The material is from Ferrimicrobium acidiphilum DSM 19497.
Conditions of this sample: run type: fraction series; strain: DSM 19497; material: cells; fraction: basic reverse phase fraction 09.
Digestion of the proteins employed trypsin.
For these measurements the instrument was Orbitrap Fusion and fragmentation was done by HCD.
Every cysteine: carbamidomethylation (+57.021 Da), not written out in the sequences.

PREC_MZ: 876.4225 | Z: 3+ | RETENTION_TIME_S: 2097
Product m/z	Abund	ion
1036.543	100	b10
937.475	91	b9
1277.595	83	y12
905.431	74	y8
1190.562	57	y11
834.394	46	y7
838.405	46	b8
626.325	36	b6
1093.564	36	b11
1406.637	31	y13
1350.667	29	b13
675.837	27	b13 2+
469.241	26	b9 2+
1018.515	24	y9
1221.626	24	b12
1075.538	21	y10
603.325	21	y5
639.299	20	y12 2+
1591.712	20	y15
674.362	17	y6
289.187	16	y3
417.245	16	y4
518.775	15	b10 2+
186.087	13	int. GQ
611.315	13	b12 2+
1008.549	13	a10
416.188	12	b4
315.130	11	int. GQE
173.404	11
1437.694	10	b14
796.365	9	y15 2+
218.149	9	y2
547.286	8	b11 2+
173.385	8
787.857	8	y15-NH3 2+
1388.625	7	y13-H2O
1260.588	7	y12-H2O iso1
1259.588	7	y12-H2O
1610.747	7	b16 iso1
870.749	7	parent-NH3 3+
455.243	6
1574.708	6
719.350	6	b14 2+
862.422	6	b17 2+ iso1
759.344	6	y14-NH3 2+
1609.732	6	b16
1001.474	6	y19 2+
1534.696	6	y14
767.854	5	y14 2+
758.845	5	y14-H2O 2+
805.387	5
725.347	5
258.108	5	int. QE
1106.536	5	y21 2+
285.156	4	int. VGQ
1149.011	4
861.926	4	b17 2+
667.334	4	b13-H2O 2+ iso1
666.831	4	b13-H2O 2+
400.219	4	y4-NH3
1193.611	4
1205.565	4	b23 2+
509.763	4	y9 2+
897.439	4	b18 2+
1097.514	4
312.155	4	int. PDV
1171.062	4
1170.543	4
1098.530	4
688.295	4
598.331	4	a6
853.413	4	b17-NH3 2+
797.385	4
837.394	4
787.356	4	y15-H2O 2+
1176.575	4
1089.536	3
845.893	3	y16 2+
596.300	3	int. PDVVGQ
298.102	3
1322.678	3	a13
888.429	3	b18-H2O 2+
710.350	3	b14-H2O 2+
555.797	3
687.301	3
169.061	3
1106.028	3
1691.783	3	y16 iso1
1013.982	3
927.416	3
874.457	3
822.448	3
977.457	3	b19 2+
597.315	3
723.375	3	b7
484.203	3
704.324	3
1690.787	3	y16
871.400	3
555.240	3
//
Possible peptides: {"DSGRPLPDVVGQESN[Deamidated]GLACAWQAAK": "99%"}
Formula: C111H175N33O39S | Intensity explained: 90% | Bonds covered: 19 of 24 | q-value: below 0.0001 | Protein: Periplasmic binding protein domain-containing protein (FEAC_28220, A0A0D8FQN3) | Residues: 286-310 | Observed mass: 2626.246 Da | Residues whose order the peaks leave open: D1-R4, P5-L6, A24-K25